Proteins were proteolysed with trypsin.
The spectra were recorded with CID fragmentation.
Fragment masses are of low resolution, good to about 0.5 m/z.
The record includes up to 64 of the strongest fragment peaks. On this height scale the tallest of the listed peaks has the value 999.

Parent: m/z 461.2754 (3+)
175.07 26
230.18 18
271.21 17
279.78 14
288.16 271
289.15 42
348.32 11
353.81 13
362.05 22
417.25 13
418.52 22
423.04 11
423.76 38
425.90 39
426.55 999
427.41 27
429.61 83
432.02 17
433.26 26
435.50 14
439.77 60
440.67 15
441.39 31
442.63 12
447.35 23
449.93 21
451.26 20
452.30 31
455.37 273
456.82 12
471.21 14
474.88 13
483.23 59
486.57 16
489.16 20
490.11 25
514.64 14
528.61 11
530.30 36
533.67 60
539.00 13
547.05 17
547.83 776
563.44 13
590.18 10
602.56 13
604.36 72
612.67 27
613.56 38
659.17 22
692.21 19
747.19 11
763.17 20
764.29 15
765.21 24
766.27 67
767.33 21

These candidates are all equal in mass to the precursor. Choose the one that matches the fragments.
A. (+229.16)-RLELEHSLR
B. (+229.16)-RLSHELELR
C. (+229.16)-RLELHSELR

Answer: B
b and y ions matched in the spectrum: 6 for A, 11 for B and 8 for C.

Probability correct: 0.99
Labelled peaks: [(175.07, "y1"), (288.16, "y2"), (426.55, "b5^2+"), (455.37, "parent-18^3+"), (483.23, "b6^2+"), (530.30, "y4"), (547.83, "b7^2+"), (604.36, "b8^2+")]